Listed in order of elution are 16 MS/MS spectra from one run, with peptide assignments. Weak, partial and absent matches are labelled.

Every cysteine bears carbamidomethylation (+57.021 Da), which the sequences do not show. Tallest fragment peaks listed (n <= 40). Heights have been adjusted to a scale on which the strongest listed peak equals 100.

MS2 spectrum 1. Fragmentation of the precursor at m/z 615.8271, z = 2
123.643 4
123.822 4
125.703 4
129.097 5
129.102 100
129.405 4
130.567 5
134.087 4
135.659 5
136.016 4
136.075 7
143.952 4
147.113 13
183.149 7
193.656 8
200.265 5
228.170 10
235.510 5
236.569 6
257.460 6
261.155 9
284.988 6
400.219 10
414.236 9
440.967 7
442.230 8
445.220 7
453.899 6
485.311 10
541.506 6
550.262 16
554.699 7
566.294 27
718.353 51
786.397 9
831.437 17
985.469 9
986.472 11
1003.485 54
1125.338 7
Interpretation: VKGDIPASW(+15.99)NK 0.75
Ion assignments: 129.102 (y1-H2O) | 147.113 (y1) | 228.170 (b2) | 261.155 (y2) | 400.219 (b4) | 414.236 (KGDI internal) | 445.220 (y3-H2O) | 550.262 (y4) | 566.294 (y10²⁺) | 718.353 (y6) | 831.437 (y7) | 985.469 (y9-H2O) | 1003.485 (y9)

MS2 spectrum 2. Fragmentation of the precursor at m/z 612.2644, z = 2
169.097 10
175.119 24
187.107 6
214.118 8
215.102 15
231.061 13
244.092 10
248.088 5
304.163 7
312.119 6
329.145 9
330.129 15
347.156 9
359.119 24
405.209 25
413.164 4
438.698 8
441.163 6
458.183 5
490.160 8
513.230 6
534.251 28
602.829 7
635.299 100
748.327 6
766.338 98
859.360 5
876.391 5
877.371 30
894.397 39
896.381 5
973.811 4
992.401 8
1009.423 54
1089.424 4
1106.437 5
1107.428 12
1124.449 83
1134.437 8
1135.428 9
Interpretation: VN(+0.98)DQMTETER 0.99
Formula: C47H78N14O22S
Calculated mass: 1222.5136 Da
Intensity explained: 87%
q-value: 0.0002
Order not shown by the fragments: none
Ion assignments: 175.119 (y1) | 187.107 (a2) | 215.102 (b2) | 231.061 (N(+0.98)D internal) | 244.092 (DQ internal) | 304.163 (y2) | 312.119 (b3-H2O) | 330.129 (b3) | 359.119 (N(+0.98)DQ internal) | 405.209 (y3) | 438.698 (y7-H2O²⁺) | 441.163 (b4-NH3) | 458.183 (b4) | 490.160 (N(+0.98)DQM internal) | 534.251 (y4) | 635.299 (y5) | 748.327 (y6-H2O) | 766.338 (y6) | 876.391 (y7-H2O) | 877.371 (y7-NH3) | 894.397 (y7) | 992.401 (y8-NH3) | 1009.423 (y8) | 1106.437 (y9-H2O) | 1107.428 (y9-NH3) | 1124.449 (y9)

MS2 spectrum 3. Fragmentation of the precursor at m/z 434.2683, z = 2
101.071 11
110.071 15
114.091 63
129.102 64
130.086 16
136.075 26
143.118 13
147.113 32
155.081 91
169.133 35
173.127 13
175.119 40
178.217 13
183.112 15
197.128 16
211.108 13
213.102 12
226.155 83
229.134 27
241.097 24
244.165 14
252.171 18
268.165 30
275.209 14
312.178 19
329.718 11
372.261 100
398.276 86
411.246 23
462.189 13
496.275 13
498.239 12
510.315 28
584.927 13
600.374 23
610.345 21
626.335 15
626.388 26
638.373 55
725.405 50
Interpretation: (+26.02)-AGIIDPKK 0.80
Ion assignments: 129.102 (y1-H2O) | 130.086 (y1-NH3) | 147.113 (y1) | 155.081 (b2) | 268.165 (b3) | 275.209 (y2) | 372.261 (y3) | 496.275 (b5) | 600.374 (y5)

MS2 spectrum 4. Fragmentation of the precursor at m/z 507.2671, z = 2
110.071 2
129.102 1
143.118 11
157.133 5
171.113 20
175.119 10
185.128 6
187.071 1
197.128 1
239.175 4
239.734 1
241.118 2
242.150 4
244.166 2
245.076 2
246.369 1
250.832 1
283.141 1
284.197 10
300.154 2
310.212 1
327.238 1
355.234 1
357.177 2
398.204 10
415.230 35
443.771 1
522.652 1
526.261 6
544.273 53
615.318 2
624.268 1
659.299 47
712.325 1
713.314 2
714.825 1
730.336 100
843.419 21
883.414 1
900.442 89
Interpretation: IGIADEPE(+14.02)R 0.90
Formula: C43H72N12O16
Calculated mass: 1012.5189 Da
Intensity explained: 95%
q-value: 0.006
Order not shown by the fragments: P7-E8
Ion assignments: 143.118 (a2) | 157.133 (IA-CO internal) | 171.113 (b2) | 175.119 (y1) | 185.128 (IA internal) | 187.071 (AD internal) | 241.118 (PE(+14.02) internal) | 242.150 (GIA internal) | 245.076 (DE internal) | 284.197 (b3) | 300.154 (IAD internal) | 327.238 (a4) | 355.234 (b4) | 357.177 (GIAD internal) | 398.204 (y3-NH3) | 415.230 (y3) | 526.261 (y4-H2O) | 544.273 (y4) | 659.299 (y5) | 712.325 (y6-H2O) | 713.314 (y6-NH3) | 730.336 (y6) | 843.419 (y7) | 883.414 (y8-NH3) | 900.442 (y8)

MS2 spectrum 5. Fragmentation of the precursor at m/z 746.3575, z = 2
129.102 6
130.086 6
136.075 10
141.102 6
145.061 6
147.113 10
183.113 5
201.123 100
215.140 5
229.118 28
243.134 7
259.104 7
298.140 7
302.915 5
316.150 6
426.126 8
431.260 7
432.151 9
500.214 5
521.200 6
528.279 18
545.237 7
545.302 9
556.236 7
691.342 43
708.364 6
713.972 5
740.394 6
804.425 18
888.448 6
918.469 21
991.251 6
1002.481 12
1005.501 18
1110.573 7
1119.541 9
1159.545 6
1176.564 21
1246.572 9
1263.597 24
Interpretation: unknown

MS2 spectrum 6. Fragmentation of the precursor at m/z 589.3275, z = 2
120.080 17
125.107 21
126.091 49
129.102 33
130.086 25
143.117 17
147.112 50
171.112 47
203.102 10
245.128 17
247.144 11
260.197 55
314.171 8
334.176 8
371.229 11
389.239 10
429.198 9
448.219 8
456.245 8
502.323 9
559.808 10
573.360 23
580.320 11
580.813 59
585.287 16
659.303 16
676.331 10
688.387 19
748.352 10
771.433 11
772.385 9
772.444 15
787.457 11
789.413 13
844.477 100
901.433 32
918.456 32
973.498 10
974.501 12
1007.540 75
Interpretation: (+42.01)-KYGVDALEIK 0.90
Formula: C54H88N12O17
Calculated mass: 1176.6390 Da
Intensity explained: 76%
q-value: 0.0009
Order not shown by the fragments: none
Ion assignments: 129.102 (y1-H2O) | 130.086 (y1-NH3) | 143.117 (a1) | 147.112 (y1) | 171.112 (b1) | 260.197 (y2) | 314.171 (ALE internal) | 334.176 (b2) | 371.229 (y3-H2O) | 389.239 (y3) | 429.198 (DALE internal) | 502.323 (y4) | 573.360 (y5) | 580.320 (parent-H2O²⁺) | 580.813 (parent-NH3²⁺) | 659.303 (b6-NH3) | 676.331 (b6) | 688.387 (y6) | 772.385 (b7-NH3) | 787.457 (y7) | 789.413 (b7) | 844.477 (y8) | 901.433 (b8-NH3) | 918.456 (b8) | 1007.540 (y9)

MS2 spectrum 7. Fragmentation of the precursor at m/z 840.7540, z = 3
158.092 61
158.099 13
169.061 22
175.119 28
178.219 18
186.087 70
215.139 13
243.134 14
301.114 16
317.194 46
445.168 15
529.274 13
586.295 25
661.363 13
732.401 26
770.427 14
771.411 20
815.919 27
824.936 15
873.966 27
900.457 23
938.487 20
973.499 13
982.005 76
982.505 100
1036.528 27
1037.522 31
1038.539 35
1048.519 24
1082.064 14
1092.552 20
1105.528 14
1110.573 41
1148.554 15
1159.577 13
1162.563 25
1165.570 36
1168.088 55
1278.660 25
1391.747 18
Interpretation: NADGSISEVQQLIQHEGKGPN(+0.98)AAR 0.98
Formula: C104H170N34O39
Calculated mass: 2519.2364 Da
Intensity explained: 79%
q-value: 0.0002
Order not shown by the fragments: N1-A2, V9-Q11, G17-K18, P20-N21
Ion assignments: 158.092 (a2) | 169.061 (b2-NH3) | 175.119 (y1) | 186.087 (b2) | 301.114 (b3) | 317.194 (y3) | 445.168 (b5) | 529.274 (y5) | 586.295 (y6) | 771.411 (y8) | 815.919 (y15-NH3²⁺) | 873.966 (y16²⁺) | 900.457 (y9) | 938.487 (y17²⁺) | 973.499 (y18-NH3²⁺) | 982.005 (y18²⁺) | 982.505 (y18²⁺+i) | 1037.522 (y10) | 1038.539 (y19²⁺) | 1082.064 (y20²⁺) | 1110.573 (y21²⁺) | 1148.554 (y11-NH3) | 1159.577 (y22-NH3²⁺) | 1165.570 (y11) | 1168.088 (y22²⁺) | 1278.660 (y12) | 1391.747 (y13)

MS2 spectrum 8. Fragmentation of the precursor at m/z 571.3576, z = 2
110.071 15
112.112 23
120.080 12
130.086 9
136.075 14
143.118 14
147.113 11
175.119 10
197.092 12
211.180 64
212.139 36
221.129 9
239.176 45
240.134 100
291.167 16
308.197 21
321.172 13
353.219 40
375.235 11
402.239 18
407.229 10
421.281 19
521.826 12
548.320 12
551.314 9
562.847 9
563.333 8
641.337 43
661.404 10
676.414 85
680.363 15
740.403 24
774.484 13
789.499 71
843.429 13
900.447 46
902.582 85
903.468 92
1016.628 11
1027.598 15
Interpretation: (+26.02)-VNLILRPYK 0.85
Calculated mass: 1140.7019 Da
Intensity explained: 45%
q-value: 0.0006
Order not shown by the fragments: P7-Y8
Ion assignments: 130.086 (y1-NH3) | 136.075 (imm(Y)) | 147.113 (y1) | 212.139 (a2) | 240.134 (b2) | 353.219 (b3) | 407.229 (y3) | 562.847 (parent-NH3²⁺) | 563.333 (y4) | 676.414 (y5) | 789.499 (y6) | 902.582 (y7) | 1016.628 (y8)

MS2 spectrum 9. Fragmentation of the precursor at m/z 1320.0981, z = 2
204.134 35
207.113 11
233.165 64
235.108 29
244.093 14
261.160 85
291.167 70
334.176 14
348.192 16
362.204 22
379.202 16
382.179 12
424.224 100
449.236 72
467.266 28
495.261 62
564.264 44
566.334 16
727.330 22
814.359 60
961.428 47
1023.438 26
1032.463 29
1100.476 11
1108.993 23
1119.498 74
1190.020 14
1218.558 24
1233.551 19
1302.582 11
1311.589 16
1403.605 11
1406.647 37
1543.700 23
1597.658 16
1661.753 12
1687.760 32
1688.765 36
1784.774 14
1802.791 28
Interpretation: FIYAVNEN(+0.98)GSHSTVSAFSYDSASGK 0.95
Formula: C116H167N29O42
Calculated mass: 2638.1823 Da
Intensity explained: 92%
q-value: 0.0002
Order not shown by the fragments: F1-I2, N6-E7, G9-S10, S12-T13, G24-K25
Ion assignments: 204.134 (y2) | 207.113 (YA-CO internal) | 233.165 (a2) | 235.108 (YA internal) | 244.093 (NE internal) | 261.160 (b2) | 291.167 (y3) | 334.176 (YAV internal) | 348.192 (IYA internal) | 362.204 (y4) | 424.224 (b3) | 449.236 (y5) | 467.266 (a4) | 495.261 (b4) | 564.264 (y6) | 727.330 (y7) | 814.359 (y8) | 961.428 (y9) | 1023.438 (y20²⁺) | 1032.463 (y10) | 1119.498 (y11) | 1190.020 (y23²⁺) | 1218.558 (y12) | 1233.551 (b11) | 1302.582 (b12-H2O) | 1311.589 (parent-NH3²⁺) | 1406.647 (y14) | 1543.700 (y15) | 1661.753 (b16-NH3) | 1687.760 (y17) | 1688.765 (y17+i) | 1784.774 (y18-H2O) | 1802.791 (y18)

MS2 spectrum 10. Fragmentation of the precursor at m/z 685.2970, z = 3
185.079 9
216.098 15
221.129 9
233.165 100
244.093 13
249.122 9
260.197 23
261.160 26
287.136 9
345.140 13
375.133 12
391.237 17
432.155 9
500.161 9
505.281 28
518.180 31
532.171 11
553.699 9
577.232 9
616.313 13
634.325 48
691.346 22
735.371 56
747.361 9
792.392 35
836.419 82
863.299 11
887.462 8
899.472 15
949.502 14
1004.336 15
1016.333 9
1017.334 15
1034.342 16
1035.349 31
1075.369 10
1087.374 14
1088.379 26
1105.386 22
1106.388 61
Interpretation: LFSQAFDDGAITTENMLK + an iron(III) ion in place of three protons (+52.911 Da) (site open) 0.90
Ion assignments: 216.098 (SQ internal) | 233.165 (a2) | 244.093 (EN internal) | 260.197 (y2) | 261.160 (b2) | 287.136 (SQA internal) | 345.140 (TEN internal) | 375.133 (ENM internal) | 391.237 (y3) | 505.281 (y4) | 616.313 (y5-H2O) | 634.325 (y5) | 735.371 (y6) | 836.419 (y7) | 949.502 (y8) | 1016.333 (b9-H2O) | 1034.342 (b9) | 1087.374 (b10-H2O) | 1105.386 (b10)

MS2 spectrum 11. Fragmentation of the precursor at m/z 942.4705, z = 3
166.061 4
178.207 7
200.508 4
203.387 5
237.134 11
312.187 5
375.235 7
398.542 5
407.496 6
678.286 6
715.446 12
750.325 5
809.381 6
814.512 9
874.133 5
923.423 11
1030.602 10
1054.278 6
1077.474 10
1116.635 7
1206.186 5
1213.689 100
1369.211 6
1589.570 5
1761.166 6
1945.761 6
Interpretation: VHN(+0.98)GEASLNFDENALPSSQVNLILSR 0.80
Ion assignments: 237.134 (b2) | 375.235 (y3) | 678.286 (b7-H2O) | 715.446 (y6) | 750.325 (b14²⁺) | 809.381 (b8) | 814.512 (y7) | 923.423 (b9) | 1116.635 (y10) | 1213.689 (y11)

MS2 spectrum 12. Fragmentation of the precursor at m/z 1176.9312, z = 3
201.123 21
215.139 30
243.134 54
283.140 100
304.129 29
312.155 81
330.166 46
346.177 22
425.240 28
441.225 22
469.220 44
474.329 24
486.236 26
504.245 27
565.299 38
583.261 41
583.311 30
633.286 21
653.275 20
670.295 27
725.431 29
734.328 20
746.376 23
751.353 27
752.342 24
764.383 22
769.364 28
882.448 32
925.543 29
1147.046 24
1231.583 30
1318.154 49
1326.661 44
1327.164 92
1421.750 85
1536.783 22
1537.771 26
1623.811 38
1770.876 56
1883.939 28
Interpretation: LESLYSAIPGQWNSVIFSN(+0.98)GSTNHSINHLTLK 0.90
Formula: C158H242N42O50
Calculated mass: 3527.7685 Da
Intensity explained: 67%
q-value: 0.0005
Order not shown by the fragments: L1-E2, L4-A7, P9-I16, G20-H24, S25-I26, N27-H28, L29-K32
Ion assignments: 201.123 (SL internal) | 215.139 (a2) | 243.134 (b2) | 283.140 (PGQ internal) | 312.155 (b3-H2O) | 330.166 (b3) | 425.240 (b4-H2O) | 469.220 (PGQW internal) | 474.329 (y4) | 583.261 (PGQWN internal) | 670.295 (PGQWNS internal) | 725.431 (y6) | 746.376 (b7-H2O) | 764.383 (b7) | 925.543 (y8) | 1318.154 (y24-NH3²⁺) | 1326.661 (y24²⁺) | 1327.164 (y24²⁺+i) | 1421.750 (y13) | 1536.783 (y14) | 1623.811 (y15) | 1770.876 (y16)

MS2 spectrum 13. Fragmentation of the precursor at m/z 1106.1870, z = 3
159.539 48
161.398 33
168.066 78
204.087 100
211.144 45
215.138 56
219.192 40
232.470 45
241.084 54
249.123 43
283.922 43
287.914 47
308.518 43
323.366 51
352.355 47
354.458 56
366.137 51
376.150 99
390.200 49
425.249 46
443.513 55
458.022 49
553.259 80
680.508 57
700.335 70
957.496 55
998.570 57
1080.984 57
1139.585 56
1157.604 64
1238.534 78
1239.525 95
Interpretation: KVLATEGEEVTVTSIDFEEPYDYFYNEK as its M+1 isotope 0.60
Ion assignments: 211.144 (b2-NH3) | 376.150 (PYD internal) | 390.200 (y3) | 553.259 (y4) | 700.335 (y5) | 957.496 (b9) | 1139.585 (b11-H2O) | 1157.604 (b11) | 1238.534 (y9)

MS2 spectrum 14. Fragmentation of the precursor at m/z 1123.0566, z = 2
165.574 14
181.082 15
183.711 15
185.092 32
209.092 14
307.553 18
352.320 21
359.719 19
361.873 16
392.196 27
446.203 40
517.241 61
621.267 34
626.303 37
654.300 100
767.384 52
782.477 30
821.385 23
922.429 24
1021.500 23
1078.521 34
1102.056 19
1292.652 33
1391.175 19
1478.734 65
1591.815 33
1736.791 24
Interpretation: (+26.02)-SAFNAHIWTLGVTSLNDGGMK 0.90
Calculated mass: 2244.0997 Da
Intensity explained: 73%
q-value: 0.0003
Order not shown by the fragments: S1-A2, F3-N4, T9-L10, S14-L15, N16-D17, G18-K21
Ion assignments: 185.092 (b2) | 392.196 (y4) | 446.203 (b4) | 517.241 (b5) | 621.267 (y6) | 626.303 (a6) | 654.300 (b6) | 767.384 (b7) | 821.385 (y8) | 922.429 (y9) | 1021.500 (y10) | 1078.521 (y11) | 1292.652 (y13) | 1478.734 (y14) | 1591.815 (y15)

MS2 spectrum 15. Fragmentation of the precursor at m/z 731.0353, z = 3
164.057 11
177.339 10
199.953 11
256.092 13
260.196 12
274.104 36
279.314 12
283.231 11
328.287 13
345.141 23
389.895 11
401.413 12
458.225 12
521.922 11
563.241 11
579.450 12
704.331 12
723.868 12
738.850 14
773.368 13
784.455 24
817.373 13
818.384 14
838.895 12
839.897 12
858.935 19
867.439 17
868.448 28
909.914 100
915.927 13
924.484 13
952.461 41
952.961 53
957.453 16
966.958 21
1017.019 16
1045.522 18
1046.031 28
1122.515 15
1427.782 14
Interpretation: TGDALAELGQLATQPEANIIK plus a calcium ion in place of two protons (+37.947 Da), site not determined 0.40
Ion assignments: 256.092 (b3-H2O) | 260.196 (y2) | 274.104 (b3) | 345.141 (b4) | 458.225 (b5) | 784.455 (y7) | 858.935 (y16-NH3²⁺) | 867.439 (y16²⁺) | 1017.019 (y19²⁺) | 1045.522 (y20²⁺) | 1046.031 (y20²⁺+i)

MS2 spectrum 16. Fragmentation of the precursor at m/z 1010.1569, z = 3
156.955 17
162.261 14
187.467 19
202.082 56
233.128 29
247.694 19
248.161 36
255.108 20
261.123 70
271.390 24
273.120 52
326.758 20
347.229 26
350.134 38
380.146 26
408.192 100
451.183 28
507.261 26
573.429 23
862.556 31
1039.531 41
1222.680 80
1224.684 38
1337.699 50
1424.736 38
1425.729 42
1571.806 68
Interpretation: NSAETYDAVPYFVFSN(+0.98)STGDRLFVVTK 0.90
Formula: C138H202N32O45
Calculated mass: 3027.4502 Da
Intensity explained: 83%
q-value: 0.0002
Order not shown by the fragments: N1-S2, E4-V9, P10-V13, S17-D20, R21-V24, T26-K27
Ion assignments: 202.082 (b2) | 233.128 (PY-CO internal) | 248.161 (y2) | 255.108 (b3-H2O) | 261.123 (PY internal) | 273.120 (b3) | 347.229 (y3) | 350.134 (YDA internal) | 380.146 (TYD internal) | 408.192 (PYF internal) | 451.183 (TYDA internal) | 507.261 (VPYF internal) | 862.556 (y7) | 1039.531 (y18²⁺) | 1222.680 (y11) | 1337.699 (y12) | 1424.736 (y13) | 1425.729 (y13+i) | 1571.806 (y14)

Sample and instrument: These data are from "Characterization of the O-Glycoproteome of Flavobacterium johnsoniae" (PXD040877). Sample organism: Flavobacterium johnsoniae UW101. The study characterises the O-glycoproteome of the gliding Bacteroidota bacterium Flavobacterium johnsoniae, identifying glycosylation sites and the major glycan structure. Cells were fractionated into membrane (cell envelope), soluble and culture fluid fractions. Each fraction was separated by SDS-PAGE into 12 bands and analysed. Recorded for this sample: strain: UW101; extract: SDS-PAGE gel bands, trypsin digest. The proteins underwent trypsin digestion. Instrument: Orbitrap Fusion Lumos.